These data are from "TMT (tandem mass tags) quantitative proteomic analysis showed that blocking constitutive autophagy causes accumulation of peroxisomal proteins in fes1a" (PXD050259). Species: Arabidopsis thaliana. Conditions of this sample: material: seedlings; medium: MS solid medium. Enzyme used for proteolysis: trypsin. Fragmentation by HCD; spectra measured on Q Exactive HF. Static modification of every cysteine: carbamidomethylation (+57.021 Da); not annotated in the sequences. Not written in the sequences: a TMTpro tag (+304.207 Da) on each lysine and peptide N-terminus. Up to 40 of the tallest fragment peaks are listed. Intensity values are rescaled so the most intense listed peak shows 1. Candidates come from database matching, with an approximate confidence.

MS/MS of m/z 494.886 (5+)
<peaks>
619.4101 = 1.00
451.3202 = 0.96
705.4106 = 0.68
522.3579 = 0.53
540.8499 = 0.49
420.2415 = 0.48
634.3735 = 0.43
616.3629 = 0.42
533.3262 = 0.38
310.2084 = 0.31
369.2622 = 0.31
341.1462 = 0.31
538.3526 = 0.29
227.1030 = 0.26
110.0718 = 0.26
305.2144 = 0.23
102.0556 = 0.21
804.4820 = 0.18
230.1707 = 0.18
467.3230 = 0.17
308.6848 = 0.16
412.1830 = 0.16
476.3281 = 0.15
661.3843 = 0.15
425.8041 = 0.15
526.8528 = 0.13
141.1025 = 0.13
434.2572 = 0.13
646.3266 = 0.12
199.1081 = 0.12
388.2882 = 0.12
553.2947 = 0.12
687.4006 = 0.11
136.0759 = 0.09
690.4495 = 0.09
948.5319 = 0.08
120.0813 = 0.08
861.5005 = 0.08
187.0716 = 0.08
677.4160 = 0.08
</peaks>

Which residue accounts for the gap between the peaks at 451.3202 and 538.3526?
The residue mass of serine (S) is 87.0320, which matches the gap of 87.0324.

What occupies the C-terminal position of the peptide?
Residue: lysine (K).

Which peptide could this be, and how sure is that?
KITEVGESVEDHSK, secure

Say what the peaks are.
451.3202 y1 | 540.8499 b4 2+ | 369.2622 b1 2+ | 538.3526 y2 | 110.0718 immonium H | 305.2144 whole tag | 102.0556 immonium E | 467.3230 b3-H2O 2+ | 476.3281 b3 2+ | 425.8041 b2 2+ | 646.3266 y9 2+ | 553.2947 y7 2+
Probable second peptide in the scan: DLTAVGSPENAPAK (4+, m/z 495.28): 522.3579 y2 | 533.3262 b2 | 619.4101 y3 | 634.3735 b3 | 690.4495 y4 | 705.4106 b4 | 804.4820 b5 | 861.5005 b6 | 948.5319 b7